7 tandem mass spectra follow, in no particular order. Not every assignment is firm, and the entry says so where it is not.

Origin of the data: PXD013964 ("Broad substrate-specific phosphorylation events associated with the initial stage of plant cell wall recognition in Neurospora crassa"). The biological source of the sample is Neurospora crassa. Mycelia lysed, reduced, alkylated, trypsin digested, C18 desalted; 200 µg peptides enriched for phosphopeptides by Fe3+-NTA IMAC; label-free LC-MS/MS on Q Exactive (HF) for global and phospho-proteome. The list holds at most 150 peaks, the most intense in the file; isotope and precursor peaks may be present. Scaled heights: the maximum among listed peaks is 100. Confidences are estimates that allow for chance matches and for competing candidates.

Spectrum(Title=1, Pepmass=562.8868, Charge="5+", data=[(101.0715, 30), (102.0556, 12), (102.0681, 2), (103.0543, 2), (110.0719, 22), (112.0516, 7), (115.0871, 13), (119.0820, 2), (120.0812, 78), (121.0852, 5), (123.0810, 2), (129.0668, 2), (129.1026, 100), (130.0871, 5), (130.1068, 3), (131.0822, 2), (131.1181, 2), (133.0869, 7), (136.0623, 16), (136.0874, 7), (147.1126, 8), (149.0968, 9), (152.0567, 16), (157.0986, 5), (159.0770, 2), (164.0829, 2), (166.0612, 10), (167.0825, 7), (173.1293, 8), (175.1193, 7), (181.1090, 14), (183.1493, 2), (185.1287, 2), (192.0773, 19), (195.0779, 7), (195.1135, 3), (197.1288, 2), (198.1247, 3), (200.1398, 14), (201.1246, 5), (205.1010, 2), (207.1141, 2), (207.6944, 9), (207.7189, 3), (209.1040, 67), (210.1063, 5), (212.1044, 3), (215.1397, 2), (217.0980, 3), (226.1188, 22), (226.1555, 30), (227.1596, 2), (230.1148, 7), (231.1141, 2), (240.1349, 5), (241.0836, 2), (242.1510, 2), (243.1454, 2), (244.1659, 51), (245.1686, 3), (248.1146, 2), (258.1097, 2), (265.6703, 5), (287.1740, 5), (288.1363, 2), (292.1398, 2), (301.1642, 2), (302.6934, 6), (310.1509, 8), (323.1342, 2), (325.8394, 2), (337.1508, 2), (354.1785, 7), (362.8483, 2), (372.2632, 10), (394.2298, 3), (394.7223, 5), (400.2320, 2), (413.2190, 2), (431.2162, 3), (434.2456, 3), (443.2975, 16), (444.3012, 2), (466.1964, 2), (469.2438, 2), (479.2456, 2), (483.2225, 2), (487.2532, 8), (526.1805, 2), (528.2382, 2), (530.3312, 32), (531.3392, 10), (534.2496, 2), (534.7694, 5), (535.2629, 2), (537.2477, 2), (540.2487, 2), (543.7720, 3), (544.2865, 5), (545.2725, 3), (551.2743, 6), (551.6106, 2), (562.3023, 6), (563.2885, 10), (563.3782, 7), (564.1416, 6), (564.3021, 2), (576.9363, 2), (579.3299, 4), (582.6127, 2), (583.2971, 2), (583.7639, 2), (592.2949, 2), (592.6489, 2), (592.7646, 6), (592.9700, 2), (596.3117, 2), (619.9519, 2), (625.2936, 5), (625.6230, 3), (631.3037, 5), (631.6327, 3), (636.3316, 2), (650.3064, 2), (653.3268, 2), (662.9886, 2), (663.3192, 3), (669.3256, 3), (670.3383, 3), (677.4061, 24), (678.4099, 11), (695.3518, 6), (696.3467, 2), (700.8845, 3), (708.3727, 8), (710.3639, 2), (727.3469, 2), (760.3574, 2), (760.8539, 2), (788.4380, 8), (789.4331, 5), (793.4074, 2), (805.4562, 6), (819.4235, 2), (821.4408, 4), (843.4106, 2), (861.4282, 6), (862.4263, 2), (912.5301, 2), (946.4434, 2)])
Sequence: no peptide assigned
Measured neutral mass: 2809.398 Da

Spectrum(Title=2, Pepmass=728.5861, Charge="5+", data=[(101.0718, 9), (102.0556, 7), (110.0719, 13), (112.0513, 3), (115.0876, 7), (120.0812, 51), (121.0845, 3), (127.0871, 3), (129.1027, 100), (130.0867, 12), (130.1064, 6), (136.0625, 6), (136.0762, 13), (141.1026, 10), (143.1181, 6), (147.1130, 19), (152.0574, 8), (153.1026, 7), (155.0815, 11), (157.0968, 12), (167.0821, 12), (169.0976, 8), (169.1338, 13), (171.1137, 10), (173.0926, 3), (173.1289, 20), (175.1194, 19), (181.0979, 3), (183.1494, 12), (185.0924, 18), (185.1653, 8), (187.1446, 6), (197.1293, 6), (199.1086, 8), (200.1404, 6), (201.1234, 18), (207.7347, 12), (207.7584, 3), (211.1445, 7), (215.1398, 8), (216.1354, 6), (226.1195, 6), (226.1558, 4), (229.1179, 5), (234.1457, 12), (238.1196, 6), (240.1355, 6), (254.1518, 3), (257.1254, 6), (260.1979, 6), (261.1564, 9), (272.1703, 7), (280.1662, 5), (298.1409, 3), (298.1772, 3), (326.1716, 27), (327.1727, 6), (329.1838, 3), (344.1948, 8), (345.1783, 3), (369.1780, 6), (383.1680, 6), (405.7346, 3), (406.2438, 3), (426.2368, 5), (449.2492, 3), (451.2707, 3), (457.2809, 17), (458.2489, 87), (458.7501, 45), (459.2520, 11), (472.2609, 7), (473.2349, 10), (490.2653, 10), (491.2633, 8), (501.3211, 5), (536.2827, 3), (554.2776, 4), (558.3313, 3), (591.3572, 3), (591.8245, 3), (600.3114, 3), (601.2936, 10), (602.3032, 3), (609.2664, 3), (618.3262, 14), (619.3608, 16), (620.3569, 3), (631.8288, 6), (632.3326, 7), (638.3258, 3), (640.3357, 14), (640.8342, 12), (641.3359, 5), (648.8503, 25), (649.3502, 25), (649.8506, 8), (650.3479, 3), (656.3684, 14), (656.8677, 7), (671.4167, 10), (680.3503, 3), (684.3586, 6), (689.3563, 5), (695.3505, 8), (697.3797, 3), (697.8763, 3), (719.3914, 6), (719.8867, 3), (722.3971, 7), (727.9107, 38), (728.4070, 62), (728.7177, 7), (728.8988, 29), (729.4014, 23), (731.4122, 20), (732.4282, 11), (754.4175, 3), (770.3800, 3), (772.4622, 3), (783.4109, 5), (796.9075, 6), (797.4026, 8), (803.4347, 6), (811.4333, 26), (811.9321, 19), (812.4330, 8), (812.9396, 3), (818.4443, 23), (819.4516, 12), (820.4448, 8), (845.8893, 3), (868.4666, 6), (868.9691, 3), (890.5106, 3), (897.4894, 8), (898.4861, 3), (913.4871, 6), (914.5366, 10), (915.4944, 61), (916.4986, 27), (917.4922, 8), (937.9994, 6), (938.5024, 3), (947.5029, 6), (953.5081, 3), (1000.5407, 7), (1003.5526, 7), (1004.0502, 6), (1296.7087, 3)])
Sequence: none found
Measured neutral mass: 3637.894 Da

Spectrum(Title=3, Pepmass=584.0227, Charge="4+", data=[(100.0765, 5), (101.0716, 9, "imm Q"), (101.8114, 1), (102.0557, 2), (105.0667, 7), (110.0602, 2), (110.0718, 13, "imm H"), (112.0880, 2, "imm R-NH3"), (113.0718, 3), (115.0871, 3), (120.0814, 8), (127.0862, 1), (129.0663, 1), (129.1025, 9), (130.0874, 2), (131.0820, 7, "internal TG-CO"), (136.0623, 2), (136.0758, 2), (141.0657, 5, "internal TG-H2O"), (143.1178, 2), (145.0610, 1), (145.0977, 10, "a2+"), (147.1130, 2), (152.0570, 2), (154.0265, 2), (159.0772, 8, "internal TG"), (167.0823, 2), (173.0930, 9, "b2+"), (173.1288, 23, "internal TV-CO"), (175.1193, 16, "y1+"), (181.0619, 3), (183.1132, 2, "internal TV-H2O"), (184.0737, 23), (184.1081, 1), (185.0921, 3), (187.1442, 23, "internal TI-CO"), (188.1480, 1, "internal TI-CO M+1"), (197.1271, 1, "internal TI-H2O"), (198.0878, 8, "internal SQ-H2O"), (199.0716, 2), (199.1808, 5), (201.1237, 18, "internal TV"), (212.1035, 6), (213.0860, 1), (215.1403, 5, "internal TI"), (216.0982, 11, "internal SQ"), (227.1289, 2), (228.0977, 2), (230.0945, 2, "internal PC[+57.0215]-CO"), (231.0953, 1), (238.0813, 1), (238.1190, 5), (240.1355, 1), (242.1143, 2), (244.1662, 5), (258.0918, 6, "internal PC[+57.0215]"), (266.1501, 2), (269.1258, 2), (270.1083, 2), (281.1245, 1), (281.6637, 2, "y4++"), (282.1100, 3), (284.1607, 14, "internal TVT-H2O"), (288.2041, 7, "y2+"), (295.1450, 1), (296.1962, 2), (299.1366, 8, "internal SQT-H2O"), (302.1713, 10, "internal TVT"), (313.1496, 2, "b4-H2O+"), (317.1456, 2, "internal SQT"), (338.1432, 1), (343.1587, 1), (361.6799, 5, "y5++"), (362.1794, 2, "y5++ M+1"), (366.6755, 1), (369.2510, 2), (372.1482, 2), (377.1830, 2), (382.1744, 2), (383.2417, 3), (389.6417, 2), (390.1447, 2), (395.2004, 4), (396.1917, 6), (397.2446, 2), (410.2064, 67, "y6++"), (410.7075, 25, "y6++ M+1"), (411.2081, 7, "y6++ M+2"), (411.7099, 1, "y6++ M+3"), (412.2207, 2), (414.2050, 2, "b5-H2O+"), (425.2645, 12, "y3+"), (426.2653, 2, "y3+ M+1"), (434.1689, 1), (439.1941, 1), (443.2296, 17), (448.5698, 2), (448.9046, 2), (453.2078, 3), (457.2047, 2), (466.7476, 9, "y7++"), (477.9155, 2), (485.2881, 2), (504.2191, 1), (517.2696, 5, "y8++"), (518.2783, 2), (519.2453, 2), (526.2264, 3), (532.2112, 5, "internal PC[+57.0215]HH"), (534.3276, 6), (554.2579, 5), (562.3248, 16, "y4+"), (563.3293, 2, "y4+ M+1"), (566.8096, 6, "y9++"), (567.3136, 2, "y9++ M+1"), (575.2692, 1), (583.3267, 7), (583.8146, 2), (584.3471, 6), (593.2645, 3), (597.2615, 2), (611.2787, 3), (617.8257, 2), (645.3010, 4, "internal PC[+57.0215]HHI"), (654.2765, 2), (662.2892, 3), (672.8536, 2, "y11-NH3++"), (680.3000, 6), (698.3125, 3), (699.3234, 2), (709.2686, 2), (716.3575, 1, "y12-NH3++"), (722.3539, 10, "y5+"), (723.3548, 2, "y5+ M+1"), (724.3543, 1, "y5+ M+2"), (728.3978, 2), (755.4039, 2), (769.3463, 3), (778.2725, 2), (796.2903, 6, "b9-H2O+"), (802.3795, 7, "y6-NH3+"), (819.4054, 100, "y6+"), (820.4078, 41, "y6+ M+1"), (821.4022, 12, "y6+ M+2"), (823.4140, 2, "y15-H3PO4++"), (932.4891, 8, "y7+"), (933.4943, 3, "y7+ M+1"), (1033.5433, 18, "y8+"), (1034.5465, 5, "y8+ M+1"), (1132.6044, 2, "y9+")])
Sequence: ATTGTGTGS[+79.9663]ASQTVTIPC[+57.0215]HHIR
How sure: 0.40
Competing matches: ATTGTGTGSAS[+79.9663]QTVTIPC[+57.0215]HHIR [0.35]; ATTGT[+79.9663]GTGSASQTVTIPC[+57.0215]HHIR [0.05]; ATT[+79.9663]GTGTGSASQTVTIPC[+57.0215]HHIR [0.05]
Same sequence; the site is what is uncertain.
Measured neutral mass: 2332.062 Da

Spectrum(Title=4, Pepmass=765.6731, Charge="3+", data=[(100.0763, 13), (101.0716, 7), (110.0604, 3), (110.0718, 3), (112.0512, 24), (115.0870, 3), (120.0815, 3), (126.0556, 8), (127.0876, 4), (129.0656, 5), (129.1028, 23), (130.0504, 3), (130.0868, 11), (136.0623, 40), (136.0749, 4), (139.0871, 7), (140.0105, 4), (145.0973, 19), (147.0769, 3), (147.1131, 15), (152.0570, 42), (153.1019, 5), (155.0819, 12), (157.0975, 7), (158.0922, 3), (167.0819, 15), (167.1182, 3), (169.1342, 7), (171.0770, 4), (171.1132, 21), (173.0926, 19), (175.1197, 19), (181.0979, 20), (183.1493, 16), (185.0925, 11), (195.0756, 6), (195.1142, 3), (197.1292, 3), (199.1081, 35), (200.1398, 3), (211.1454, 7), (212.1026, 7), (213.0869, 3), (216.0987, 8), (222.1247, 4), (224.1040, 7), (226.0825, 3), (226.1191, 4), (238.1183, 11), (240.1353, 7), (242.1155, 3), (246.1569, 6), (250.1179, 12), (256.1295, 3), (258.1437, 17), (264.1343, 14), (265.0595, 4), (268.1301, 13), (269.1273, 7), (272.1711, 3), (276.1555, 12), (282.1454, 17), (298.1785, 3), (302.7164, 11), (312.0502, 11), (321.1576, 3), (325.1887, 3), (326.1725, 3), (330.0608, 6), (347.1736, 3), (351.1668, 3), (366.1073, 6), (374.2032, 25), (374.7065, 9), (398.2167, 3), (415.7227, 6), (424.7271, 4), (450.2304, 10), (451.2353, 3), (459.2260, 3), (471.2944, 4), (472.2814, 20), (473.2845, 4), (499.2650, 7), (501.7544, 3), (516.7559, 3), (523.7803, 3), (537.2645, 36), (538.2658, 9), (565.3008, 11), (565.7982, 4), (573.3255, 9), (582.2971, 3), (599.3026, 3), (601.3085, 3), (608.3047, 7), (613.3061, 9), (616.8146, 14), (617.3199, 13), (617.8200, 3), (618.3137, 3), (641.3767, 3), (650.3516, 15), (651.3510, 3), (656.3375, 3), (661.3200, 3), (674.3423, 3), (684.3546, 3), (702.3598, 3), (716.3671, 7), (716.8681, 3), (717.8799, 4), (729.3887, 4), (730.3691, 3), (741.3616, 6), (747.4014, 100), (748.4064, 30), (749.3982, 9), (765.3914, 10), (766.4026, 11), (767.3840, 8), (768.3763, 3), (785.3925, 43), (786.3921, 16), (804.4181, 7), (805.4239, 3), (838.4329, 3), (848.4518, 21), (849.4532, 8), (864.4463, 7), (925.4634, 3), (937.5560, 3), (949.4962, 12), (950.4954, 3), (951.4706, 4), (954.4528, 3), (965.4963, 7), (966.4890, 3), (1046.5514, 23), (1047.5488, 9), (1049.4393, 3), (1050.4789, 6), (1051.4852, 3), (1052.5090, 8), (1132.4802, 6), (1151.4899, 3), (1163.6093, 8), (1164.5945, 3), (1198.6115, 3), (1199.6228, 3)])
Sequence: not identified
Measured neutral mass: 2293.997 Da

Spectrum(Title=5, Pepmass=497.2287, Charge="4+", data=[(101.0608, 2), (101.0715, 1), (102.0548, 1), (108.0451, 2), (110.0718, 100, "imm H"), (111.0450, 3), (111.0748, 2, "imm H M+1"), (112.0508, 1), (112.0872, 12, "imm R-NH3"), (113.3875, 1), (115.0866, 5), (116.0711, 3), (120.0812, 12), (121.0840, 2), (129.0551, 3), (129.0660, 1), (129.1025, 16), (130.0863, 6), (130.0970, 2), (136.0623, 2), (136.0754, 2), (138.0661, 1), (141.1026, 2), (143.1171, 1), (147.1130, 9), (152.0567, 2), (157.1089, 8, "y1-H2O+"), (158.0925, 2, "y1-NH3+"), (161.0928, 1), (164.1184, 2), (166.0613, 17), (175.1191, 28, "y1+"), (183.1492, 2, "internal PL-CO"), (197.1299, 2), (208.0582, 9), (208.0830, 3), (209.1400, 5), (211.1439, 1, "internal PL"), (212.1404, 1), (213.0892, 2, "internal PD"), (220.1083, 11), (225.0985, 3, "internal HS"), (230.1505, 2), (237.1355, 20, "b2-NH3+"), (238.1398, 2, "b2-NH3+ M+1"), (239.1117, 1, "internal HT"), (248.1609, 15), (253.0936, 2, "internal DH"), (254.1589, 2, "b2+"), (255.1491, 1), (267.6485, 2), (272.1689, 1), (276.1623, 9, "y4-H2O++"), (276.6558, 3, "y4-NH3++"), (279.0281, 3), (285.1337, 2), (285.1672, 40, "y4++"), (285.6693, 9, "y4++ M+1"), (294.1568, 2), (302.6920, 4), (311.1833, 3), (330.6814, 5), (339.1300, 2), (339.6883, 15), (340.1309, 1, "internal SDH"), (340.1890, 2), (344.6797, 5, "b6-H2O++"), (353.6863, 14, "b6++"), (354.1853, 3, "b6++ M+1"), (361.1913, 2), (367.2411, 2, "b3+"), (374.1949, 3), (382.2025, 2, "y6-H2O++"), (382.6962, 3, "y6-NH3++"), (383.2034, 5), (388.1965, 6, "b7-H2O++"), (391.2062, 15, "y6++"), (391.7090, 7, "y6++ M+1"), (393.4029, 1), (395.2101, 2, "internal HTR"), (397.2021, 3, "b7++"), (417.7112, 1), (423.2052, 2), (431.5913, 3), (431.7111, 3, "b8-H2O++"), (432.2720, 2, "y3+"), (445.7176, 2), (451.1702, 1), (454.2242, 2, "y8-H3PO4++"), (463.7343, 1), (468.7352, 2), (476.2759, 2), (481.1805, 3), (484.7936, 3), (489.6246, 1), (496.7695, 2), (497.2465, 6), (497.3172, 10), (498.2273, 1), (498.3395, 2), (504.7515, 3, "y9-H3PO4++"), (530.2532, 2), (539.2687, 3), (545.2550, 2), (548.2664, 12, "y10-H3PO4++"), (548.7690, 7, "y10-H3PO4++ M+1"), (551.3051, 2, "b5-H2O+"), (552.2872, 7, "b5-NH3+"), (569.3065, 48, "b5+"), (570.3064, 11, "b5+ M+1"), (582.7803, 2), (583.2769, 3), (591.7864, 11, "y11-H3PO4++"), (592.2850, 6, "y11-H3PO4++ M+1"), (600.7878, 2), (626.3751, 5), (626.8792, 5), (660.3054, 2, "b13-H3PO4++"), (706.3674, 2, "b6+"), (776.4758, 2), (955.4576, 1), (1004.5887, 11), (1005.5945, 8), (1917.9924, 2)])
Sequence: RPLSDHSSTGS[+79.9663]PDHTRR
How sure: 0.85
Competing matches: none close
Explained intensity: 59%
Measured neutral mass: 1984.886 Da

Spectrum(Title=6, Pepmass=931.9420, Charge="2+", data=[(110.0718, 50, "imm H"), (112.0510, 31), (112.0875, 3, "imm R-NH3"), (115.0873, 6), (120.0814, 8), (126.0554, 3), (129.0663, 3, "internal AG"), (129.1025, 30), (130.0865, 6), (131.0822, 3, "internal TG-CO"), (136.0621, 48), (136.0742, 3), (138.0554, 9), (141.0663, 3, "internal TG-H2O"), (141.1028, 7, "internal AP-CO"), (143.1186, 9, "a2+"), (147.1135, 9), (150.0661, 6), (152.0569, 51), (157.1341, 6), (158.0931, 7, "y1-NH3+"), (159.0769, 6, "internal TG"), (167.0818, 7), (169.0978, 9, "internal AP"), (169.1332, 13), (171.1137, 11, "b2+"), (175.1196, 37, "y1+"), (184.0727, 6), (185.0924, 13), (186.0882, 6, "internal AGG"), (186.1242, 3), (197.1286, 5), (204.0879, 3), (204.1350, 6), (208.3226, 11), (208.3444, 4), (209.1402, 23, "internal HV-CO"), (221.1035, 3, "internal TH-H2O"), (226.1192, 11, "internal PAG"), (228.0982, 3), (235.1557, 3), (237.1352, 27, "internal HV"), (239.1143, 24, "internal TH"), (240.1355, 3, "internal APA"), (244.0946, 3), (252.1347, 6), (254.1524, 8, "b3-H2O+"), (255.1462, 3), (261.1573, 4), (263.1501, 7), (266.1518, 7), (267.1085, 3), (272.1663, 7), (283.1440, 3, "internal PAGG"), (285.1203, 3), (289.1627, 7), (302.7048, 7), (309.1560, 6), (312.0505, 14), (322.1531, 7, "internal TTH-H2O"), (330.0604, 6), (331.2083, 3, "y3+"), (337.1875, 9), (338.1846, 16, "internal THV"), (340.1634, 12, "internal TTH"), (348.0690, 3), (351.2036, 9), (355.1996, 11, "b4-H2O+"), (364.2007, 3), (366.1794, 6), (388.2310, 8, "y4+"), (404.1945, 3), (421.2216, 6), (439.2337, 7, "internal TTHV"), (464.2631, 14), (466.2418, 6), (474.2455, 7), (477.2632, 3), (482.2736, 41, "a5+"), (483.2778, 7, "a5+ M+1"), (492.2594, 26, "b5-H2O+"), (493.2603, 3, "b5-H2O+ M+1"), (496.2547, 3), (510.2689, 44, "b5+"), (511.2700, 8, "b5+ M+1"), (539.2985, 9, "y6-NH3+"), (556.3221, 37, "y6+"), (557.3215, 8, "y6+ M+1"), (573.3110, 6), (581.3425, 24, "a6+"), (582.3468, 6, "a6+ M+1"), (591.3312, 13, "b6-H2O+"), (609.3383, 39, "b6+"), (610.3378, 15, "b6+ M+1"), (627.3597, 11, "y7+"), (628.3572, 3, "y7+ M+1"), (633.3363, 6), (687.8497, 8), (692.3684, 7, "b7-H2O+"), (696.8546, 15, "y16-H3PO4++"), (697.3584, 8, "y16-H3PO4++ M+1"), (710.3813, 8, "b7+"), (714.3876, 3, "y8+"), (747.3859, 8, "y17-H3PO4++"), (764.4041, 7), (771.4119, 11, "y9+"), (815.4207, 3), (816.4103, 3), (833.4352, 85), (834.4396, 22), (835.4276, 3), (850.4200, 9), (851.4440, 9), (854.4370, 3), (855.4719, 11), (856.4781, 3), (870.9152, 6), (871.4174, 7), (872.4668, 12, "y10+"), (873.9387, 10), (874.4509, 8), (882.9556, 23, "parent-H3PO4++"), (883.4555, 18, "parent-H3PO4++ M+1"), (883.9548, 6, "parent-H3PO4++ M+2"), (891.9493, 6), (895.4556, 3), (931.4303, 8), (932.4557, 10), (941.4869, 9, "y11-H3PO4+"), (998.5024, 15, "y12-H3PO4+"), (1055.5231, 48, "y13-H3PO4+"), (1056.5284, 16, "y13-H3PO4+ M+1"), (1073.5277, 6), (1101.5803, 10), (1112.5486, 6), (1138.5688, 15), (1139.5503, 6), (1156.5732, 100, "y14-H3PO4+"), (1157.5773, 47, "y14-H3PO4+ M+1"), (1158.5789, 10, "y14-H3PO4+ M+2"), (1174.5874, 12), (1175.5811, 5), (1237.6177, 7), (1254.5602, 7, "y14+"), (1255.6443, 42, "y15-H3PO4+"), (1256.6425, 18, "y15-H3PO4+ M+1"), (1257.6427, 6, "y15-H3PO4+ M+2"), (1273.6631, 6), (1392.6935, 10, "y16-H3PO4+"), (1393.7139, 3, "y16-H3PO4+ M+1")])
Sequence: GLTTHVTGGS[+79.9663]TGSAPAGGVR
How sure: 0.85
Competing matches: GLTTHVTGGST[+79.9663]GSAPAGGVR [0.10]
Same sequence; the site is what is uncertain.
Explained intensity: 58%
Measured neutral mass: 1861.869 Da

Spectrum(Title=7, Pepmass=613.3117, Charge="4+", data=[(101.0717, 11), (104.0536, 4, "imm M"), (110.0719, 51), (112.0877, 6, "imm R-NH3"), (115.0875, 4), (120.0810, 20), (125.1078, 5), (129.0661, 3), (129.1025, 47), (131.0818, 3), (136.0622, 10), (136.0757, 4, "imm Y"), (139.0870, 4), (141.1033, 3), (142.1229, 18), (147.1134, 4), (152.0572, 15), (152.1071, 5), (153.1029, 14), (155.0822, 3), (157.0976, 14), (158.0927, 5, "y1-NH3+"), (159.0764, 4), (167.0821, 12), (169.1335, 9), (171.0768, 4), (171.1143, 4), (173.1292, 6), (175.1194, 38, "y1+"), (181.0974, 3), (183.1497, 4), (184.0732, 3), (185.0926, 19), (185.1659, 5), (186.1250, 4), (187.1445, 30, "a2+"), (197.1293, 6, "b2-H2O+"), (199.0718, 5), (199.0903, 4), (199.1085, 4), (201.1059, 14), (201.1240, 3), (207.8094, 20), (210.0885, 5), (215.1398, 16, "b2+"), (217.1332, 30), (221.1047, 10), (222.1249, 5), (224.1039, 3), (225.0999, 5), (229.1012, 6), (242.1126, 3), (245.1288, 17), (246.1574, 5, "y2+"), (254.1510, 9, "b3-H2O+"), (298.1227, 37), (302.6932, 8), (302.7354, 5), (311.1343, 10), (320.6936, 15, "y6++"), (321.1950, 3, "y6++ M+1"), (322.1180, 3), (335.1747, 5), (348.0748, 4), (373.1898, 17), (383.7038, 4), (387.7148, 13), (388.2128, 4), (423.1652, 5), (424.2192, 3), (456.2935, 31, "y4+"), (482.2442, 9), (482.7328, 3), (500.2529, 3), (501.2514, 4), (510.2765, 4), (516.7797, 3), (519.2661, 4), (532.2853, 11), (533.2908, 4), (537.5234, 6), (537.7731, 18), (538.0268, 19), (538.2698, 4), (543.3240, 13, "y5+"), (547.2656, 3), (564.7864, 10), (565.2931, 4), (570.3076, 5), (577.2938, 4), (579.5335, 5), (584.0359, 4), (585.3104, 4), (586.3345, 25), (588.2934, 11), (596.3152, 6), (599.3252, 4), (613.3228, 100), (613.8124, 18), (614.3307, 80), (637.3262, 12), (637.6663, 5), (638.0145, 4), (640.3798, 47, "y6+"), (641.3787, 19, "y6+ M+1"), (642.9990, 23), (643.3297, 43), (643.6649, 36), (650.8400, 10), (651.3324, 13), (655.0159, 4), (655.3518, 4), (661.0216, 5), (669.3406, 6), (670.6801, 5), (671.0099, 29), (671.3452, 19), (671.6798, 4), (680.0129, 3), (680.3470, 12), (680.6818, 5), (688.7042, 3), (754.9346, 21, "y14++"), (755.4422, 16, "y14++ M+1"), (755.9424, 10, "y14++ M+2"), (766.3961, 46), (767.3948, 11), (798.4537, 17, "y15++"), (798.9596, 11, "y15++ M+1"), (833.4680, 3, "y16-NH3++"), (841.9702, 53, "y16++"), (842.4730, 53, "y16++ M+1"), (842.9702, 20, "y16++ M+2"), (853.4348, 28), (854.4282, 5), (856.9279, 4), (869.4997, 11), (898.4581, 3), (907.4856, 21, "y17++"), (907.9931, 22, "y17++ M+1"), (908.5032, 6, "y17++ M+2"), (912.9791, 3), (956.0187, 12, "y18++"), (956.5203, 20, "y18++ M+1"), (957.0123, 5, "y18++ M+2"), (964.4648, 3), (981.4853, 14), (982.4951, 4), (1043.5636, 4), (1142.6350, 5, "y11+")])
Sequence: LTGTS[+79.9663]PMSSPIRPGYGKPSPLAR
How sure: 0.80
Competing matches: LTGT[+79.9663]SPMSSPIRPGYGKPSPLAR [0.15]
Same sequence; the site is what is uncertain.
Measured neutral mass: 2449.218 Da